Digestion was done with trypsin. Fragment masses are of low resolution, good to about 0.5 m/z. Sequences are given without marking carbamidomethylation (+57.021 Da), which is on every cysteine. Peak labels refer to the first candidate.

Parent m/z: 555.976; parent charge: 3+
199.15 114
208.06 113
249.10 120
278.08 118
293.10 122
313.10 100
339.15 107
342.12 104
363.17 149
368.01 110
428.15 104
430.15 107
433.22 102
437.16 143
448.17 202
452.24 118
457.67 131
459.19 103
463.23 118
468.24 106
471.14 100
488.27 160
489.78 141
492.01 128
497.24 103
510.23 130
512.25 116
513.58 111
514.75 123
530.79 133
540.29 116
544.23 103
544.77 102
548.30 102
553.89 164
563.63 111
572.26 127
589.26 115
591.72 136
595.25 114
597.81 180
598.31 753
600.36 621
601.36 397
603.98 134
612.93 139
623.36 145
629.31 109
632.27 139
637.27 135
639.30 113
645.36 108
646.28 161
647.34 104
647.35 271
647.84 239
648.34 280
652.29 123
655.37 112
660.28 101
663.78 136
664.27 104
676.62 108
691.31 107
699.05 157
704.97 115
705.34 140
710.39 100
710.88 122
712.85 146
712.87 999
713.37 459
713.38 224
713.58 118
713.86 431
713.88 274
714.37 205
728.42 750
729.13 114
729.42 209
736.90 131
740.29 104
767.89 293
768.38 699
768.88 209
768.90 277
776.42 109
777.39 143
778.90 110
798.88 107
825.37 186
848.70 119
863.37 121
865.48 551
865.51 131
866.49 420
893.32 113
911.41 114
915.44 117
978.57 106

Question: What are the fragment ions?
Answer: 600.36 [y5], 728.42 [y6 +Q], 865.48 [y7 +H], 433.22 [y7++], 978.57 [y8 +I], 489.78 [y8++], 540.29 [y9++ +T], 598.31 [y10++ +D], 647.35 [y11++ +V], 712.87 [y12++ +M]

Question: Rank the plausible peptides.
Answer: IQMVDTIHQLQALR, very high

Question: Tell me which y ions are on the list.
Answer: y5, y6, y7, y8, y9, y10, y11 and y12.